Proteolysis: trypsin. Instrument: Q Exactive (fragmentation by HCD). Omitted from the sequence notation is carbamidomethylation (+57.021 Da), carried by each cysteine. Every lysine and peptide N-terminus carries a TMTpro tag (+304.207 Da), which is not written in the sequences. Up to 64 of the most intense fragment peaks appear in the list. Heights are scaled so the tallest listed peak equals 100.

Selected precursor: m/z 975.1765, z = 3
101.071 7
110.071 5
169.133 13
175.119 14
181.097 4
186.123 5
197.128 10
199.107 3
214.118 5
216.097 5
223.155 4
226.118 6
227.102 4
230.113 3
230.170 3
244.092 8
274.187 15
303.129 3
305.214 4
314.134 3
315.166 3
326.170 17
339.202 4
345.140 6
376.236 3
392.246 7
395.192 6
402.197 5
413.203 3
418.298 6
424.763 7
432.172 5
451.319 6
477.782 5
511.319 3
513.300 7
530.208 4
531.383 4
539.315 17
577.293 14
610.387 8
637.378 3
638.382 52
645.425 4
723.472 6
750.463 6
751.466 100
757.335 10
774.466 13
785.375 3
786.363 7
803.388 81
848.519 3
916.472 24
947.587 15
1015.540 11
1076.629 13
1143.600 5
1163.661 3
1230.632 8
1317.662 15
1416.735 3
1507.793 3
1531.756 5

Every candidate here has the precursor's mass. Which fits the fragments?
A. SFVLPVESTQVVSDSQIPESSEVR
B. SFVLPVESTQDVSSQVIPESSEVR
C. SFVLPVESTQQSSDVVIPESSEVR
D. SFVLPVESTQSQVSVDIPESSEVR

Answer: B
The b and y ions that match come to 15 for A, 21 for B, 16 for C and 15 for D.

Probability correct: 99%
Peak assignments: immonium Q (101.071), internal PV-CO (169.133), y1 (175.119), internal PV (197.128), internal PE-CO (199.107), internal SQ (216.097), internal PE (227.102), internal TQ (230.113), internal QD (244.092), y2 (274.187), internal SSQ (303.129), tag ion (305.214), internal PES (314.134), internal SQV (315.166), internal PVE (326.170), internal TQD (345.140), b1 (392.246), y7 2+ (402.197), internal PVES (413.203), internal STQD (432.172), a2 (511.319), internal PESSE (530.208), b2 (539.315), y5 (577.293), a3 (610.387), b3 (638.382), a4 (723.472), b4 (751.466), y7-H2O (785.375), y7-NH3 (786.363), y7 (803.388), b5 (848.519), y8 (916.472), b6 (947.587), y9 (1015.540), b7 (1076.629), y10 (1143.600), b8 (1163.661), y11 (1230.632), y12 (1317.662), y13 (1416.735), b11 (1507.793), y14 (1531.756)